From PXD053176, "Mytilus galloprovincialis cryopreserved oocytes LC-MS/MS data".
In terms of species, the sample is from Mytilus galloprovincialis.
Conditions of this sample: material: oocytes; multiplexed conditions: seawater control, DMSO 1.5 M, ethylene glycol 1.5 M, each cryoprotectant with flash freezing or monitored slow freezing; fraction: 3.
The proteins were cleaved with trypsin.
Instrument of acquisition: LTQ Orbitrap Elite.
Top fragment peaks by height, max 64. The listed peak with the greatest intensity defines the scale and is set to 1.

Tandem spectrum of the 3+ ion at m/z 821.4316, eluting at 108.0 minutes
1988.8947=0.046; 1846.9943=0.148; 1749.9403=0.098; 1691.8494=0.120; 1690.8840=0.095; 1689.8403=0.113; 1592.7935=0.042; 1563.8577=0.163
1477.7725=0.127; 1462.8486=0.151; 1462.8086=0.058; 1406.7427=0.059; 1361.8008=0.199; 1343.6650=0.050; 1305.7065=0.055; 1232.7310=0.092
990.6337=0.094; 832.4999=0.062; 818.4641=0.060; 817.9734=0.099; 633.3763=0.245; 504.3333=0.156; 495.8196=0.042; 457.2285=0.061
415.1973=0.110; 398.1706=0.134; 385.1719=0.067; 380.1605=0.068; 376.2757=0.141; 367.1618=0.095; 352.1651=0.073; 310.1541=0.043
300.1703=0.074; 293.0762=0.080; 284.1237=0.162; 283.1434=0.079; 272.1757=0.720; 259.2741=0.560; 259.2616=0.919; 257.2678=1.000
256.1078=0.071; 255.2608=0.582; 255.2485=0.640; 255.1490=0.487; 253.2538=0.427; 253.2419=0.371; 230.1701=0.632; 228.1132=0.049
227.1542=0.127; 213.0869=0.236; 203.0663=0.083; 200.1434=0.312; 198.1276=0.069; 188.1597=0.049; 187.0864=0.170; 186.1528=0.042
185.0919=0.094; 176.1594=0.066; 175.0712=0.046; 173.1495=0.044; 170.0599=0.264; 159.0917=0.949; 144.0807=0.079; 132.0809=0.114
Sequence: WLDSNPDATTEELK[+229.1629]EQK[+229.1629]
Estimated confidence: 0.99
Competing matches: n/a
Formula: C102[13C]8H174N24[15N]2O37
Matched intensity: 30%
Protein match: Endoplasmic reticulum chaperone BIP (MGAL_10B043700, A0A8B6DZ82)
Species: Mytilus galloprovincialis
Observed mass: 2461.273 Da
Fragment matches: {"imm. W": 159.0917, "a(2)": 272.1757, "whole tag": 230.1701, "y(3)": 633.3763, "y(7)": 1361.8008, "internal PDA": 284.1237, "y(2)": 504.3333, "y(8)": 1462.8486, "y(1)": 376.2757, "b(3)": 415.1973, "y(10)++": 817.9734, "y(4)": 990.6337, "b(2)": 300.1703, "internal PDAT": 385.1719, "y(4)++": 495.8196}